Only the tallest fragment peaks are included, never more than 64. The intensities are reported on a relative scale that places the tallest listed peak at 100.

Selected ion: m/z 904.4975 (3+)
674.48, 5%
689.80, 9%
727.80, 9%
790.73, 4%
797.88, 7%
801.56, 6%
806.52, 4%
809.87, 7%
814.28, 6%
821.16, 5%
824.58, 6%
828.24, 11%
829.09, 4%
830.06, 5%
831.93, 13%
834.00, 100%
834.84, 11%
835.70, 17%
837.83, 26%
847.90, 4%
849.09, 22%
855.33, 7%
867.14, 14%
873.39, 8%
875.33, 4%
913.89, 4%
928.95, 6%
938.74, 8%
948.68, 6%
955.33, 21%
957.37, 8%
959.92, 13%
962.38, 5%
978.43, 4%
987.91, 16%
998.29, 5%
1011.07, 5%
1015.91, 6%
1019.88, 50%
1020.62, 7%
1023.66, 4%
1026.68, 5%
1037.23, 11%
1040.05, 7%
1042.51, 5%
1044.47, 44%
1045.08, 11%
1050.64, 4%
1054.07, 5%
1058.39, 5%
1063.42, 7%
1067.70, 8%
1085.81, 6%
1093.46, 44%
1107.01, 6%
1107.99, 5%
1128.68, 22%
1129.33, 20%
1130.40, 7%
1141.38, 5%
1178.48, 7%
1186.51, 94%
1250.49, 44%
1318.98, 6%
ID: IVKDAFEIVNERTEENPVQVLIR, 0.99
Modified residues: none | Formula: C120H199N33O38 | Theoretical neutral mass: 2710.4654 Da | Precursor error: +2.0 ppm | Intensity explained: 52% | Cleavages seen: 11 of 22 | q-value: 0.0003
Marked peaks: y21+++ = 834.00, y20++ = 1186.51, y17++ = 1019.88, y18++ = 1093.46, y21++ = 1250.49, y19++ = 1128.68, y14++ = 849.09, y16++ = 955.33, y22+++ = 867.14, y12++ or y6 = 727.80, y8 = 938.74, y9 = 1067.70, y7 = 824.58, b6 = 674.48

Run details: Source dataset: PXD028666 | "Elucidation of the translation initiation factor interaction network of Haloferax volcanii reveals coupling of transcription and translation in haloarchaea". Sample species: Haloferax volcanii. The sample: material: cytoplasmic extract, nickel affinity eluate; extract: His6-tag co-affinity isolation, tryptic digest. Digestion enzyme: trypsin. The mass spectrometer used was LTQ Orbitrap Velos, with CID as the fragmentation method. Fragments were measured at unit resolution, so match them within 0.5 m/z.